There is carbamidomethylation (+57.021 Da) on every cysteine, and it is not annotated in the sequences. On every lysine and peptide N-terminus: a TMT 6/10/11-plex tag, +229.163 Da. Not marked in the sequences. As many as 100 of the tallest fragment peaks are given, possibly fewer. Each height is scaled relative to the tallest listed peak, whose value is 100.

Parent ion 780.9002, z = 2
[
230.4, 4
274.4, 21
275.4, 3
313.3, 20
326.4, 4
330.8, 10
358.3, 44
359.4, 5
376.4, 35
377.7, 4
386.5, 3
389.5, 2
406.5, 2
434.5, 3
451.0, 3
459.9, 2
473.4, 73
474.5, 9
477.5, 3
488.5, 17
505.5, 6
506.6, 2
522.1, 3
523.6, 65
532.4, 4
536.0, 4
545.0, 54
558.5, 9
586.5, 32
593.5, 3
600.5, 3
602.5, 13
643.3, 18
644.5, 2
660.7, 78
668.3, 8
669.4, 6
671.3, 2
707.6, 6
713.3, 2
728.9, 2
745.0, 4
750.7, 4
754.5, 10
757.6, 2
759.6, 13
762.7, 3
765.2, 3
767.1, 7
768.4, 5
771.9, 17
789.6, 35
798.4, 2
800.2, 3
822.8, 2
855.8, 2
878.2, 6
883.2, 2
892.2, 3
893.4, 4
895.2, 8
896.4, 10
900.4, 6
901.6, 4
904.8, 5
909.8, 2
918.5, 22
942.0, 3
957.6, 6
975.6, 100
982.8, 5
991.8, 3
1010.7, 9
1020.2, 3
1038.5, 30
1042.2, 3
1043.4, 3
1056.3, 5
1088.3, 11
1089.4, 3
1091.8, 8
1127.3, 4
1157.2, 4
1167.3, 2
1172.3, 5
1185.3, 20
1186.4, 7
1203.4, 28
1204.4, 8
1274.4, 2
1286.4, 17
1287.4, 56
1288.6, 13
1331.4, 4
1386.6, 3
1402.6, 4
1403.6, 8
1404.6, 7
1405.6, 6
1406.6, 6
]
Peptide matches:
#1 GFAYVQ(deam)FEDVR (confidence 75%)
Neutral mass: 1559.786 Da
Interpreted peaks:
274.4,y2
893.4,y7
505.5,b3
668.3,b4
896.4,b6
1287.4,b9
1386.6,b10
1038.5,y8-H2O
771.9,parent-H2O^2
506.6,b3 iso1
1288.6,b9 iso1

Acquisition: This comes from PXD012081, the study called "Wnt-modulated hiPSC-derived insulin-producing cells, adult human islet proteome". The sample originates from Homo sapiens. Sample conditions: run type: fraction series; material: hiPSC-derived pancreatic endocrine cells and adult pancreatic islets (mixed in TMT pool); extract: basic pH reversed-phase peptide fraction. enzyme=trypsin. The peptide ions were fragmented by CID; the mass spectrometer was Orbitrap Fusion. Fragment m/z values are accurate only to about 0.5.